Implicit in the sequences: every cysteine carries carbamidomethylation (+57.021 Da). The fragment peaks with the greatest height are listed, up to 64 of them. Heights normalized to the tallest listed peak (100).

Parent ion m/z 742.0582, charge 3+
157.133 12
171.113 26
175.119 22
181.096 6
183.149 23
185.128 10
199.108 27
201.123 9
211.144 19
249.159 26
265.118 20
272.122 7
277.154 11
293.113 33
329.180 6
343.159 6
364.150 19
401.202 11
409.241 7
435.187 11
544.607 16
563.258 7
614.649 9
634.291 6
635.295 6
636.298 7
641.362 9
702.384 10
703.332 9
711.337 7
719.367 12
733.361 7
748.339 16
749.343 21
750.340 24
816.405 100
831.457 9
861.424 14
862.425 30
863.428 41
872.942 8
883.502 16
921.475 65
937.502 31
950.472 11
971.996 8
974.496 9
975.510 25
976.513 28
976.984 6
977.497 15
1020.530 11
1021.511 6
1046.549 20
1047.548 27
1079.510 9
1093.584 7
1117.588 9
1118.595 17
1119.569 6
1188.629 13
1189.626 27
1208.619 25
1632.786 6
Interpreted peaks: 816.405 [y(14)(2+)] | 921.475 [y(16)(2+)] | 175.119 [y(1)] | 157.133 [a(2)] | 950.472 [y(8)] | 401.202 [int(AESL)] | 1020.530 [y(18)(2+)] | 185.128 [b(2)] | 1079.510 [y(9)] | 971.996 [y(17)(2+)] | 872.942 [y(15)(2+)] | 711.337 [y(12)(2+)] | 409.241 [int(PTPL)] | 343.159 [int(DQV)]
Best match: LAPTPLPLDQVESAESLCKR (0.99)
Chemical formula: C96H162N26O32S | Precursor mass error: -1.9 ppm | Share of listed intensity explained: 27% | Bonds covered: 9 of 19 | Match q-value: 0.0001 | Precursor neutral mass: 2223.153 Da

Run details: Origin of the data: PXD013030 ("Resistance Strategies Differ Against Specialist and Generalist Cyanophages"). Conditions of this sample: organism: Synechococcus; treatment: cyanophage infection. Protein digestion was performed with trypsin. Run on Q Exactive, fragmented with HCD.